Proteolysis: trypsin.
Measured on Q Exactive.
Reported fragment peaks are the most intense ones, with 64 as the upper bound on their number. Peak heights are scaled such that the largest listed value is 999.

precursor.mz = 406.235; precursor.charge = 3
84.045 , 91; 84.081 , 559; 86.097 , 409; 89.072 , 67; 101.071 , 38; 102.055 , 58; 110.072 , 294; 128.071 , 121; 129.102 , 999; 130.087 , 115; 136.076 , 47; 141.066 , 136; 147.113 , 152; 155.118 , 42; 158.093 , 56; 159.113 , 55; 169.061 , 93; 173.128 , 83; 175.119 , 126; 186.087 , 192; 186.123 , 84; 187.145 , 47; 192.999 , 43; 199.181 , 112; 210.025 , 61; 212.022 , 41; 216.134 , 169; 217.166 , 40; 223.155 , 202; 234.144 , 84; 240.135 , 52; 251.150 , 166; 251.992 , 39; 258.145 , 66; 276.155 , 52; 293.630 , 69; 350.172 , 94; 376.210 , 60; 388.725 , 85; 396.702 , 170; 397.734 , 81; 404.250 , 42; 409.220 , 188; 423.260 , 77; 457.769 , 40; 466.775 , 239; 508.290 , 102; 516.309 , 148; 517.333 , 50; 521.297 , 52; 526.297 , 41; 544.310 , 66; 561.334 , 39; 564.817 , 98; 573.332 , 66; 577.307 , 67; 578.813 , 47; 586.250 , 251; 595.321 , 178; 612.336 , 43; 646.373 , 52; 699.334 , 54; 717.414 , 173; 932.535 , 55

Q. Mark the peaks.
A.
ion	m/z
y1 +K	147.11
y2 +E	276.16
y3 +K	404.25
y4 +L	517.33
y5 +E	646.37
y6 +A	717.41
y7²⁺ +K	423.26
y8 +S	932.54
y8²⁺	466.78
y9²⁺ +V	516.31
y10²⁺ +N	573.33
b2 +AN	186.09
y1-H2O	129.10
y1-NH3	130.09
y2-H2O	258.15
y8-H2O²⁺	457.77
y10-NH3²⁺	564.82
b2-NH3	169.06
a2	158.09
imm. E-H2O	84.05
imm. K-NH3	84.08
imm. L/I	86.10
imm. E	102.06

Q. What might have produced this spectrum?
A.
1) ANVSKAELKEK	firm, 99%